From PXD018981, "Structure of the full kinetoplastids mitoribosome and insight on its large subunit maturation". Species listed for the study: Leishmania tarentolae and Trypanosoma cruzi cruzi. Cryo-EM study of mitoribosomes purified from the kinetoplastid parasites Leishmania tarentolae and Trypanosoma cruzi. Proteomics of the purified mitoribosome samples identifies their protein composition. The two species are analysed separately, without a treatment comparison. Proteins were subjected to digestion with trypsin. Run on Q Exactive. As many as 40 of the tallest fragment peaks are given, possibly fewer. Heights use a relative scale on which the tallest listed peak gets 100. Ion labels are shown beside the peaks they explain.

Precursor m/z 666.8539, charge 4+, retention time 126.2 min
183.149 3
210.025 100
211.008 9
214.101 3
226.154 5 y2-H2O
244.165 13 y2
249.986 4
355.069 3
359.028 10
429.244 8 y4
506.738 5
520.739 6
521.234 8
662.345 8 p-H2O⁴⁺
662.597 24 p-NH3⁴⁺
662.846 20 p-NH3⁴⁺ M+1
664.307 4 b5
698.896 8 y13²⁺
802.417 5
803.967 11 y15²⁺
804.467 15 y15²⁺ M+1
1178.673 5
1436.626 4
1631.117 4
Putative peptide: QMKFEQEHPLLASALRQLDGQPK
Assignment confidence: low, 60%
Could also be: none in contention